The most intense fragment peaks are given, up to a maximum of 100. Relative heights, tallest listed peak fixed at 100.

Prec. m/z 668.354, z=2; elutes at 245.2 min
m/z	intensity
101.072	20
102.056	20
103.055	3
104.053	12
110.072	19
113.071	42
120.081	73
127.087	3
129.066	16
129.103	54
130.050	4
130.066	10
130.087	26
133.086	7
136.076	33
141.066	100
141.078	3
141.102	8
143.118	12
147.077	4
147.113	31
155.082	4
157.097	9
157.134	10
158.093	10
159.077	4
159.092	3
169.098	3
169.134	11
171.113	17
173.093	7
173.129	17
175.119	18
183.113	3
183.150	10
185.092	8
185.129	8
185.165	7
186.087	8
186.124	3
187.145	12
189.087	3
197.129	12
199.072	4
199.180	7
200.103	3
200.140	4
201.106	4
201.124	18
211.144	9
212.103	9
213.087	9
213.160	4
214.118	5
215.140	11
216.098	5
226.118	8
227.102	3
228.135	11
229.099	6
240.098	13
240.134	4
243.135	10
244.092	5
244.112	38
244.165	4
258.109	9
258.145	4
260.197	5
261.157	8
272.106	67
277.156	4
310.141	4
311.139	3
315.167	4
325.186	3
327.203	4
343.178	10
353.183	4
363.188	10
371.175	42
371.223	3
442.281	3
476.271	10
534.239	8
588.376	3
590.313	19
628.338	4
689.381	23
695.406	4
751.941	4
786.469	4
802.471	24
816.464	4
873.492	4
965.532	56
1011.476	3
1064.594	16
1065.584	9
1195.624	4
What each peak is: y1 +K (147.11), y3 +SE (363.19), y4 +L (476.27), y5 +N (590.31), y6 +V (689.38), y7 +L (802.47), y8 +Y (965.53), y9 +V (1064.59), b1 +[+43.0058]-P (141.07), b2 +M (272.11), b3 +V (371.18), b4 +Y (534.24), y1-H2O (129.10), y1-NH3 (130.09), y2-H2O (258.15), a1 (113.07), a2 (244.11), a3 (343.18), int(LS-CO) (173.13), int(LS-H2O) (183.11), int(LV-CO) (185.17), int(VN-CO) (186.12), int(NL-CO) (200.14), int(LS) (201.12), int(LV) (213.16), int(VN) (214.12), int(NL) (228.14), int(YL) (277.16), int(NLS) (315.17), int(LVN) (327.20), immonium E (102.06), immonium M (104.05), immonium Y (136.08)
Rank 1: [+43.0058]-PMVYLVNLSEK
Probability correct: 99%
Next best: none
Modifications: carbamylation on the N-terminus
Formula: C60H98N14O18S
Share of listed intensity explained: 58%
Backbone bonds with an ion: 9 of 10
Protein: Obg-like ATPase 1 (OLA1, Q9NTK5)
Taxon: Homo sapiens
Residues the ladder does not order: S9-E10

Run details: Sample organism: Homo sapiens. Proteolysis: trypsin. Note that fragmentation was by HCD.